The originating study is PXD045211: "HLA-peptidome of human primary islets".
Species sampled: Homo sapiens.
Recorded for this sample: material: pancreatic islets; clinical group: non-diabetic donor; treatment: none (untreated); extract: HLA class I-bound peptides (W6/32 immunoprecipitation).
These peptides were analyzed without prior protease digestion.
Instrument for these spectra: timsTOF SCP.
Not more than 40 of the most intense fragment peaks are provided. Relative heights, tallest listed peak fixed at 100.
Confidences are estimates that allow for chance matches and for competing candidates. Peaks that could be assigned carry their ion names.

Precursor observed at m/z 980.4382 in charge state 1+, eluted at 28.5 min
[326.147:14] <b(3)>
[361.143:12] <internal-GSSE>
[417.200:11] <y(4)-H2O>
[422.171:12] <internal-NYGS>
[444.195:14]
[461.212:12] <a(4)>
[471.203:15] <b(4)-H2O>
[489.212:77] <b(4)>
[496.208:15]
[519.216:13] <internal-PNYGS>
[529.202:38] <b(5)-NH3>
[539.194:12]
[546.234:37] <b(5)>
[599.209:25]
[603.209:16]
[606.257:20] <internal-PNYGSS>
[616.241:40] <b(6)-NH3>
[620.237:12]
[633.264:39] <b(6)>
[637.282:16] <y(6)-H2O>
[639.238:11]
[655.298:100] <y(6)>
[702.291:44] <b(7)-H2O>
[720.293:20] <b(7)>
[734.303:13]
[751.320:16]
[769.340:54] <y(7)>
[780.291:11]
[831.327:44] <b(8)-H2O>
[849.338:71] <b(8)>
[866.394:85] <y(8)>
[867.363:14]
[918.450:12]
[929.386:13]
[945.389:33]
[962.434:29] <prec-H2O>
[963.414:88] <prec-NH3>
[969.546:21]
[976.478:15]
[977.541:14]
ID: NPNYGSSEL (confident)
Mods: none; Calculated monoisotopic mass: 979.4247 Da; Precursor error: +6.4 ppm; Intensity explained: 77%; Protein's organism: Homo sapiens; Neutral mass: 979.431 Da; Order taken from the database: none